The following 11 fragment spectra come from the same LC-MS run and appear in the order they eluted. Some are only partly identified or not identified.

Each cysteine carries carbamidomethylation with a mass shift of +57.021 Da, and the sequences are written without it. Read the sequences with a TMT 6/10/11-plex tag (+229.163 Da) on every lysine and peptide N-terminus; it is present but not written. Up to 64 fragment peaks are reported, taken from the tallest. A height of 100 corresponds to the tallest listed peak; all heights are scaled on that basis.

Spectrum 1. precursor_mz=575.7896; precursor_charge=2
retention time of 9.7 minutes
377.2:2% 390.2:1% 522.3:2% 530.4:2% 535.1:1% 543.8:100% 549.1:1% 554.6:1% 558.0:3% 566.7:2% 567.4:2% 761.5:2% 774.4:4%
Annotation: 566.7 (parent-H2O++); 774.4 (y7)
Rank 1: M(ox)PSAEQSR
Est. probability: 90%
Elemental formula: C43[13C]4H80N13[15N]O17S | Error: -0.4 ppm | Explained intensity: 5% | Neutral mass: 1149.565 Da

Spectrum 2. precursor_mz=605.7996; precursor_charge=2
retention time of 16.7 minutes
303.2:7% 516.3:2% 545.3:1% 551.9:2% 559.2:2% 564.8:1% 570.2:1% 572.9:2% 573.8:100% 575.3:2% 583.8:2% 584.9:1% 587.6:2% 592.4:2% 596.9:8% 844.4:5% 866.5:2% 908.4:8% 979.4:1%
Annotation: 303.2 (y3); 545.3 (b3); 596.9 (parent-H2O++); 908.4 (b6); 979.4 (b7)
Rank 1: DTVTM(ox)DAGR
Est. probability: 90%
Elemental formula: C45[13C]4H84N13[15N]O19S | Error: -1.3 ppm | Explained intensity: 17% | Neutral mass: 1209.585 Da

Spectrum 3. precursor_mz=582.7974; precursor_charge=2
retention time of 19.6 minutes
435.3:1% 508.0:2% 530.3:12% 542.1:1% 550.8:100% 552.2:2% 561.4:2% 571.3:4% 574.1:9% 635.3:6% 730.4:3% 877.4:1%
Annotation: 435.3 (y3); 530.3 (b3); 574.1 (parent-H2O++); 635.3 (y5); 730.4 (b5); 877.4 (b6)
Rank 1: EGNAEM(ox)IR
Est. probability: 50%
Close rivals: GQDAEM(ox)LR, probability 25%
Neutral mass: 1163.580 Da

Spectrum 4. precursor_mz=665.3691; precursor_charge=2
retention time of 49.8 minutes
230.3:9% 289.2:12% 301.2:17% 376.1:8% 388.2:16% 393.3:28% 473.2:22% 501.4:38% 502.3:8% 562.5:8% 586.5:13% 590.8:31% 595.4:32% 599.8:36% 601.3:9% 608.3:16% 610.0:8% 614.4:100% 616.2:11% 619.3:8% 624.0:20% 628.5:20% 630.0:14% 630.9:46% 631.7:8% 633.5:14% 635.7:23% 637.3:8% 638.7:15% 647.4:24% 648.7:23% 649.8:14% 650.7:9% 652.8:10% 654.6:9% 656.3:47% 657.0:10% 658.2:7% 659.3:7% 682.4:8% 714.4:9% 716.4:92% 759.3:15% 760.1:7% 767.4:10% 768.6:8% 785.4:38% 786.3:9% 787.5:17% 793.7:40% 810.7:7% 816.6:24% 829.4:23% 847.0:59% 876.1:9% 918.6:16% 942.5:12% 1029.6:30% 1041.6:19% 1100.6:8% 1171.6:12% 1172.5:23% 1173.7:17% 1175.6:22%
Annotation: 289.2 (y3); 301.2 (b1); 388.2 (b2); 501.4 (b3); 502.3 (b3 isotope); 586.5 (a4); 601.3 (y7-H2O); 614.4 (b4); 619.3 (y7); 656.3 (parent-H2O++); 716.4 (y8); 829.4 (y9); 942.5 (y10); 1029.6 (y11); 1041.6 (b9)
Rank 1: ASLLPGGSEGGR
Est. probability: 99%
Elemental formula: C53[13C]4H97N16[15N]O19 | Error: -1.1 ppm | Explained intensity: 34% | Neutral mass: 1328.724 Da

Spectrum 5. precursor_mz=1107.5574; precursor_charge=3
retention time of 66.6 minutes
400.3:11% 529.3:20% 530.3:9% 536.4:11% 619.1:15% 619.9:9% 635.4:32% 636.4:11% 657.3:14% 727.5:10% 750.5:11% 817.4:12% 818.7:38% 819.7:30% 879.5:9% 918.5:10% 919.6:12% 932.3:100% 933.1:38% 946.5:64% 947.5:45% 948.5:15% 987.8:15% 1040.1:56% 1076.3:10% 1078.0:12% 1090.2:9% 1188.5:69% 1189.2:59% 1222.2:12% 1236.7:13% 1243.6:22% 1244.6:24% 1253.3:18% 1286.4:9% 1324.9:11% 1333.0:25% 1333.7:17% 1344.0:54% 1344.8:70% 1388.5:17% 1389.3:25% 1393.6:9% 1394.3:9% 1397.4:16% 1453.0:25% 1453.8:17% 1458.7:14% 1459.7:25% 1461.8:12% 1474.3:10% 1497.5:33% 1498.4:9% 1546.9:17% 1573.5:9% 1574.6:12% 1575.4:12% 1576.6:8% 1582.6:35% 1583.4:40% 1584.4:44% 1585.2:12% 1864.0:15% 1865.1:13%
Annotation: 400.3 (b2); 529.3 (b3); 530.3 (b3 isotope); 536.4 (y2); 619.1 (y6++); 635.4 (y3); 636.4 (y3 isotope); 657.3 (b4); 750.5 (y4); 817.4 (b5); 879.5 (y5); 918.5 (a6); 932.3 (y12++); 946.5 (b6); 947.5 (b6 isotope); 1188.5 (y17++); 1236.7 (y6); 1243.6 (b9); 1286.4 (b19++); 1333.0 (y19++); 1344.0 (b20++); 1393.6 (b21++); 1453.0 (y8 or y21-NH3++); 1458.7 (b11)
Rank 1: VAEQCEPAESQPEALSEKEDVCK
Est. probability: 99%
Elemental formula: C131[13C]12H233N32[15N]3O50S2 | Error: -0.5 ppm | Explained intensity: 42% | Neutral mass: 3319.650 Da

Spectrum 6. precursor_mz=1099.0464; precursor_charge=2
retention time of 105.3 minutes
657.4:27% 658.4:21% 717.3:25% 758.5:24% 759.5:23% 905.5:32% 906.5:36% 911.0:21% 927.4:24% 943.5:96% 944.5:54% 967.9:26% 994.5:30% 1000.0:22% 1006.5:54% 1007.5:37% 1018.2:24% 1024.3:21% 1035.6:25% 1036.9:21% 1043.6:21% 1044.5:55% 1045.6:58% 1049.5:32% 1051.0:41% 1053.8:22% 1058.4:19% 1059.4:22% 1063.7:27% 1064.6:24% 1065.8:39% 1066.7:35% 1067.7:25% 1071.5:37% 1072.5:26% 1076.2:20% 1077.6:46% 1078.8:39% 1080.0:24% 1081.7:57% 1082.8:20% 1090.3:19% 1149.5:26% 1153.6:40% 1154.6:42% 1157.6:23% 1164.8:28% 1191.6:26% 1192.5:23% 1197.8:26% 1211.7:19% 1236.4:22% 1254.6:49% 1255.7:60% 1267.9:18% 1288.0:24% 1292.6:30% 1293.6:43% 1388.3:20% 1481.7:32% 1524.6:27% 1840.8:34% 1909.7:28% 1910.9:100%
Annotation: 717.3 (y6); 758.5 (b5); 905.5 (b6); 943.5 (y8); 944.5 (y8 isotope); 1006.5 (b7); 1007.5 (b7 isotope); 1044.5 (y9); 1090.3 (parent-H2O++); 1153.6 (b8); 1191.6 (y10); 1192.5 (y10 isotope); 1254.6 (b9); 1292.6 (y11)
Rank 1: QASQNFTFTPEWGADLR
Est. probability: 90%
Elemental formula: C96[13C]4H146N25[15N]O30 | Error: -0.9 ppm | Explained intensity: 27% | Neutral mass: 2196.078 Da

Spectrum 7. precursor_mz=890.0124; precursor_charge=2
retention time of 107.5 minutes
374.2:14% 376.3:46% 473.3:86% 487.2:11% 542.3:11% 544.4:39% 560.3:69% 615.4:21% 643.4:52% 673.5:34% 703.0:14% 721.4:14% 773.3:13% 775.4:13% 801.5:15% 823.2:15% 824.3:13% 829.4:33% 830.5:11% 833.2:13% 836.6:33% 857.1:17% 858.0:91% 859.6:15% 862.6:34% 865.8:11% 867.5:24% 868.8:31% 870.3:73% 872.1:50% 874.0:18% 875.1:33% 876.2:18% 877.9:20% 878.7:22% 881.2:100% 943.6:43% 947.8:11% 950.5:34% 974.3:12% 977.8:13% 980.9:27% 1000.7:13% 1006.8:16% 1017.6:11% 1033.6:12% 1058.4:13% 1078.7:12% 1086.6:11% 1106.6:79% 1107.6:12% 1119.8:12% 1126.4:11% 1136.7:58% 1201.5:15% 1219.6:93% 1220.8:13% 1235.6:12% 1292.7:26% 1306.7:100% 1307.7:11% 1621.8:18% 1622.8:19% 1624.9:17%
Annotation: 374.2 (b2); 376.3 (y1); 473.3 (y2); 487.2 (b3); 542.3 (y3-H2O); 544.4 (b4); 560.3 (y3); 615.4 (a5); 643.4 (b5); 673.5 (y4); 801.5 (a6); 829.4 (b6); 830.5 (b6 isotope); 836.6 (y5); 881.2 (parent-H2O++); 943.6 (b7); 950.5 (y6); 1106.6 (b8); 1107.6 (b8 isotope); 1136.7 (y7); 1219.6 (b9); 1220.8 (b9 isotope); 1235.6 (y8); 1292.7 (y9); 1306.7 (b10); 1307.7 (b10 isotope)
Rank 1: GSIGVWNYISPK
Est. probability: 99%
Elemental formula: C78[13C]8H133N17[15N]2O21 | Error: -1.7 ppm | Explained intensity: 57% | Neutral mass: 1778.010 Da

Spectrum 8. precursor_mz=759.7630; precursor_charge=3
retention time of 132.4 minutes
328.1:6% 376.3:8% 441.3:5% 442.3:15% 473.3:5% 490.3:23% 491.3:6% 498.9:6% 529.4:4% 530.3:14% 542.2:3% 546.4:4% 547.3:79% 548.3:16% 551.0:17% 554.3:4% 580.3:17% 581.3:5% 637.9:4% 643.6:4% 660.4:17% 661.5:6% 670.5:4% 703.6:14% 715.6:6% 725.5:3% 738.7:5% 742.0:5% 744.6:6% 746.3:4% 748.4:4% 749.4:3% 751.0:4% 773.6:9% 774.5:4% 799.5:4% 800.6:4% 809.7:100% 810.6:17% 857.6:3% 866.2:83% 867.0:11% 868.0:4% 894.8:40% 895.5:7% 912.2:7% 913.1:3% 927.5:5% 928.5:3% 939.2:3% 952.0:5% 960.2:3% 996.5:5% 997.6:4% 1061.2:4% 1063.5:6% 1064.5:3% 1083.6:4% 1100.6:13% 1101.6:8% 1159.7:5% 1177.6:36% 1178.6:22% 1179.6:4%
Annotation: 376.3 (y1); 442.3 (b2); 473.3 (y2-NH3); 490.3 (y2); 491.3 (y2 isotope); 530.3 (y3-NH3); 547.3 (y3); 548.3 (y3 isotope); 551.0 (y8++); 580.3 (b8-H2O++); 637.9 (b9++); 660.4 (y4); 661.5 (y4 isotope); 670.5 (b4); 703.6 (b10++); 773.6 (y5); 774.5 (y5 isotope); 799.5 (b5); 809.7 (b12++); 866.2 (b13++); 894.8 (b14++); 927.5 (b6); 928.5 (b6 isotope); 996.5 (b7-H2O); 1100.6 (y8); 1101.6 (y8 isotope); 1177.6 (b8); 1178.6 (b8 isotope)
Rank 1: IVPMEQSYPMVLLGNK
Est. probability: 99%
Elemental formula: C98[13C]8H175N21[15N]2O27S2 | Error: -0.3 ppm | Explained intensity: 76% | Neutral mass: 2276.267 Da

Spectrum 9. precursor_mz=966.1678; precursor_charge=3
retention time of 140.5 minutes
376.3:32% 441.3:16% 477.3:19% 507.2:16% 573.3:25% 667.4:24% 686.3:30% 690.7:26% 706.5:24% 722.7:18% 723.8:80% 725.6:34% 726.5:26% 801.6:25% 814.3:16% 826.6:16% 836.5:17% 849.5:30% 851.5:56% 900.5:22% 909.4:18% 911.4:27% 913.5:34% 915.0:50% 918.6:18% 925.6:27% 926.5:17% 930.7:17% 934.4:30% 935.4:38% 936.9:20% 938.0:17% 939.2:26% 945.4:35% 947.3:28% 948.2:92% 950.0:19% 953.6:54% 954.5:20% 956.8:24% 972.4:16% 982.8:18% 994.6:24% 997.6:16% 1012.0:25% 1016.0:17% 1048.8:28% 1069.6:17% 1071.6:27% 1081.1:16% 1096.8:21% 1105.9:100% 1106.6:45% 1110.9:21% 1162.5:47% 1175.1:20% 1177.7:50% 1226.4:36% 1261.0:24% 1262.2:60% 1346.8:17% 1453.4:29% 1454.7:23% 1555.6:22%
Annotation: 573.3 (y5); 686.3 (y6); 725.6 (y13++); 849.5 (y7); 851.5 (b14-H2O++); 913.5 (y16++); 972.4 (b7); 1071.6 (b8); 1105.9 (b18++); 1162.5 (b19++); 1177.7 (y10); 1226.4 (b20++); 1262.2 (b21++)
Rank 1: VLSQEGEVDFLSSVEAQYIQAQAR
Est. probability: 90%
Elemental formula: C124[13C]4H203N32[15N]O43 | Error: -0.0 ppm | Explained intensity: 29% | Neutral mass: 2895.482 Da

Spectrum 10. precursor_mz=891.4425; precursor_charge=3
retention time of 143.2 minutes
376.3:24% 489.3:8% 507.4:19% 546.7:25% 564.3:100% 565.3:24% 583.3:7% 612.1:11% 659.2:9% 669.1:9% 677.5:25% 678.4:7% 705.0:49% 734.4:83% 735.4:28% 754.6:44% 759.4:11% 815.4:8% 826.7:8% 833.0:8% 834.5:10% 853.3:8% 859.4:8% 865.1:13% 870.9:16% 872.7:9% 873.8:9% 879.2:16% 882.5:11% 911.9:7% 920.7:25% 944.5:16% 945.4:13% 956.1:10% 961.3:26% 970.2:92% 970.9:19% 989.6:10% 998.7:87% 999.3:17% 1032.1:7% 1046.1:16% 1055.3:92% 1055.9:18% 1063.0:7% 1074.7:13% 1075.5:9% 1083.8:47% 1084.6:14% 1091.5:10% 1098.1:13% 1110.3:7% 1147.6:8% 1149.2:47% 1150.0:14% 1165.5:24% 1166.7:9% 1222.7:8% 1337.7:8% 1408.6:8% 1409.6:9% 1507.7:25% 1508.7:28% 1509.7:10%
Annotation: 376.3 (y1); 489.3 (y2-H2O); 507.4 (y2); 564.3 (y3); 565.3 (y3 isotope); 583.3 (y9++); 677.5 (y4); 678.4 (y4 isotope); 705.0 (b11++); 734.4 (y5); 735.4 (y5 isotope); 754.6 (b12++); 815.4 (b6); 834.5 (b13++); 865.1 (y14++); 944.5 (b7); 970.2 (b16++); 989.6 (b17-H2O++); 998.7 (b17++); 1046.1 (b18-H2O++); 1055.3 (b18++); 1074.7 (b19-H2O++); 1083.8 (b19++); 1091.5 (b8); 1147.6 (y9-H2O); 1149.2 (b20++); 1165.5 (y9); 1166.7 (y9 isotope); 1222.7 (b9); 1337.7 (b10); 1408.6 (b11); 1507.7 (b12); 1508.7 (b12 isotope)
Rank 1: AASVQEEFMDAVCDGVGLGMK
Est. probability: 99%
Elemental formula: C108[13C]8H188N26[15N]2O37S3 | Error: -0.2 ppm | Explained intensity: 72% | Neutral mass: 2671.306 Da

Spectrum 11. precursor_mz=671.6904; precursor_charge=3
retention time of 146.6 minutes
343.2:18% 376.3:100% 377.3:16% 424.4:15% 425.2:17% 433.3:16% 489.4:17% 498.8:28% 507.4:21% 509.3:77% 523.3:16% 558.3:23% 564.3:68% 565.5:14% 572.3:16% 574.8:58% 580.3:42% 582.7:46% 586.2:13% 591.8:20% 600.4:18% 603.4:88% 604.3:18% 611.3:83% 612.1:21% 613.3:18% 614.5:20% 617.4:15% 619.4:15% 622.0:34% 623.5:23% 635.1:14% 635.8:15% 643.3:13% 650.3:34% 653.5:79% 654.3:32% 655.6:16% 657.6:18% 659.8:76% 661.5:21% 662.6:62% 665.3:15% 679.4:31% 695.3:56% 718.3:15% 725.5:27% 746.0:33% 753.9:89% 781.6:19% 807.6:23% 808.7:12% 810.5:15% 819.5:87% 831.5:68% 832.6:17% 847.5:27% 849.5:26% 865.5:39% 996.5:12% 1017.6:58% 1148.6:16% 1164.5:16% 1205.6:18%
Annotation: 343.2 (b1); 376.3 (y1); 377.3 (y1 isotope); 424.4 (y6-H2O++); 433.3 (y6++); 498.8 (y7++); 509.3 (b6++); 523.3 (y2); 574.8 (b7++); 580.3 (y3); 591.8 (y8++); 603.4 (b8++); 659.8 (b9++); 695.3 (y4); 718.3 (b4); 746.0 (b11++); 810.5 (b12-H2O++); 819.5 (b12++); 831.5 (b5); 832.6 (b5 isotope); 847.5 (y6-H2O); 865.5 (y6); 996.5 (y7); 1017.6 (b6); 1148.6 (b7); 1164.5 (y8-H2O); 1205.6 (b8)
Rank 1: IPDYLWMGLDGM(ox)K
Est. probability: 95%
Elemental formula: C87[13C]8H147N17[15N]2O24S2 | Error: -1.1 ppm | Explained intensity: 50% | Neutral mass: 2012.049 Da

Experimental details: Biological source: Homo sapiens. The sample: fraction: 5. The proteins had been digested by trypsin. Which instrument and fragmentation? Orbitrap Fusion Lumos and CID. MS2 resolution: low (0.5 m/z tolerance).